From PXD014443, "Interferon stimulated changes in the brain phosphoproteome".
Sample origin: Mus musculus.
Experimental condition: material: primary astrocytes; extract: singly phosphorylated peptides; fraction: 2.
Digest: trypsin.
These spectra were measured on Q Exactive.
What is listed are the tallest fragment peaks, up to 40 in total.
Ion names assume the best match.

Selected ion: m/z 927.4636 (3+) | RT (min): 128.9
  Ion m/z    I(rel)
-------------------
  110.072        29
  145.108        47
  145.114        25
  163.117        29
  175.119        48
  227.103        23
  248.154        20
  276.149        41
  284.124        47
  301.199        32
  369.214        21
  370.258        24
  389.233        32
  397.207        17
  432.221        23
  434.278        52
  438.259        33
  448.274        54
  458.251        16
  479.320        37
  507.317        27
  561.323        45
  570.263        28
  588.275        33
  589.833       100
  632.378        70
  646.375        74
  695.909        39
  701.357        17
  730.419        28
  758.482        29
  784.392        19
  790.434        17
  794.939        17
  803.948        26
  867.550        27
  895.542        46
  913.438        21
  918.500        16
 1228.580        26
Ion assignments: 175.12 (y1 +R); 432.22 (y3 +QE); 276.15 (b1 +[+144.1021]-M); 389.23 (b2 +L); 758.48 (b4 +PK[+144.1021]); 895.54 (b5 +H); 448.27 (b5²⁺); 561.32 (b7²⁺ +PE); 589.83 (b8²⁺ +G); 646.38 (b9²⁺ +I); 695.91 (b10²⁺ +V); 803.95 (b12²⁺ +SE); 588.28 (y5-H3PO4); 701.36 (y6-H3PO4); 730.42 (b11-H2O²⁺); 794.94 (b12-H2O²⁺); 248.15 (a1); 867.55 (a5); 227.10 (int(PE)); 284.12 (int(PEG)); 370.26 (int(PK[+144.1021])); 397.21 (int(PEGI)); 507.32 (int(PK[+144.1021]H)); 790.43 (int(PK[+144.1021]HPEG)); 110.07 (imm H); 145.11 (intact tag)
Top candidate: [+144.1021]-MLPK[+144.1021]HPEGIVSEVEM[+15.9949]LSS[+79.9663]QER 75%; alternatively [+144.1021]-MLPK[+144.1021]HPEGIVSEVEM[+15.9949]LS[+79.9663]SQER 20%
Source protein: A-kinase anchor protein 12 (Akap12, Q9WTQ5); Position in protein: 472-492; Taxon: Mus musculus; Precursor neutral mass: 2779.369 Da